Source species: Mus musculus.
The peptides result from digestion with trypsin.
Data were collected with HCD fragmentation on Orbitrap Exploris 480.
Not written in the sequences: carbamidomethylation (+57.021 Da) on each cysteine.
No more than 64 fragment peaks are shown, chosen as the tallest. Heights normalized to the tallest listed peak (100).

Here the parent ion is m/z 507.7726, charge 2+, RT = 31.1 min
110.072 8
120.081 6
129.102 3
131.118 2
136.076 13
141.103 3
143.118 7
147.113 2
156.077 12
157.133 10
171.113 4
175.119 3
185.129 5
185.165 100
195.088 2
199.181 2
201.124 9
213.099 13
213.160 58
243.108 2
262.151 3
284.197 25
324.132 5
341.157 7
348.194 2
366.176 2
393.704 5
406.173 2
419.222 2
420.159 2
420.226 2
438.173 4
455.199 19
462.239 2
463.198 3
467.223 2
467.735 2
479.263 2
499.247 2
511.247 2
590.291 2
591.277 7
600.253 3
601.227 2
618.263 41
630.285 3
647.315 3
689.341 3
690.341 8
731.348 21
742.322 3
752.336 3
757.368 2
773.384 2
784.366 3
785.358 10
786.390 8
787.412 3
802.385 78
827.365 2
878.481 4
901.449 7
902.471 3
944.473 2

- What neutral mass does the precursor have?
  Mass (neutral) 1013.531 Da, computed as (m/z − 1.00728) × 2.

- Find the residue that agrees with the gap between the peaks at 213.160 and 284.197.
  Subtraction gives 71.037, which matches the residue mass of alanine (A) (71.037).

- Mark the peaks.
  156.077 y1 +H; 213.099 y2 +G; 341.157 y3 +Q; 455.199 y4 +N; 618.263 y5 +Y; 731.348 y6 +L; 366.176 y6++; 802.385 y7 +A; 901.449 y8 +V; 213.160 b2 +LV; 284.197 b3 +A; 195.088 y2-H2O; 324.132 y3-NH3; 438.173 y4-NH3; 785.358 y7-NH3; 185.165 a2; 143.118 internal VA-CO; 157.133 internal AL-CO; 171.113 internal VA; 185.129 internal AL; 243.108 internal NQ; 348.194 internal ALY; 406.173 internal YNQ; 110.072 immonium H; 136.076 immonium Y

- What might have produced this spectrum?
  LVALYNQGH (99%)

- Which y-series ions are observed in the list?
  y1, y2, y3, y4, y5, y6, y7 and y8.

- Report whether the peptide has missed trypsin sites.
  No, none.

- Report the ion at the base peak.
  The m/z 185.165 peak is a2, meaning the first 2 residues (LV), charge 1+, minus CO.